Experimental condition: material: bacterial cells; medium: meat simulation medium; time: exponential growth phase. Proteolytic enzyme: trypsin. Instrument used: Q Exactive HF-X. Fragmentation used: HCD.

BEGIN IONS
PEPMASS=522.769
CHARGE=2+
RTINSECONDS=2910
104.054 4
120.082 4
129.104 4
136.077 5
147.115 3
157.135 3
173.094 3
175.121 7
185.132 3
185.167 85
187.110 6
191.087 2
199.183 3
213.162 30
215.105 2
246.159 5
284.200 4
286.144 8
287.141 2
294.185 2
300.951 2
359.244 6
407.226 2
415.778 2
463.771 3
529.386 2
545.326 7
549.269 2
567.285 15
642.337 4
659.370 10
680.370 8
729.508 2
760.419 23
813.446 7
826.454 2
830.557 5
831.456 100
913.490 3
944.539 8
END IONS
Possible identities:
  MSAIANYFK (90%)
Chemical formula: C48H73N11O13S
Theoretical neutral mass: 1043.5110 Da
Bond coverage: 5 of 8
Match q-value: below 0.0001
Order not shown by the fragments: A3-I4, A5-Y7
Interpreted peaks: 104.054 [immonium M] | 120.082 [immonium F] | 129.104 [y1-H2O] | 136.077 [immonium Y] | 147.115 [y1] | 191.087 [a2] | 294.185 [y2] | 642.337 [y5] | 826.454 [y7] | 913.490 [y8]
Probably mixed in: VIATNWLAR, 2+, precursor 522.31. Ions: 175.121 [y1] | 213.162 [b2] | 246.159 [y2] | 284.200 [b3] | 359.244 [y3] | 545.326 [y4] | 659.370 [y5] | 760.419 [y6] | 831.456 [y7] | 944.539 [y8]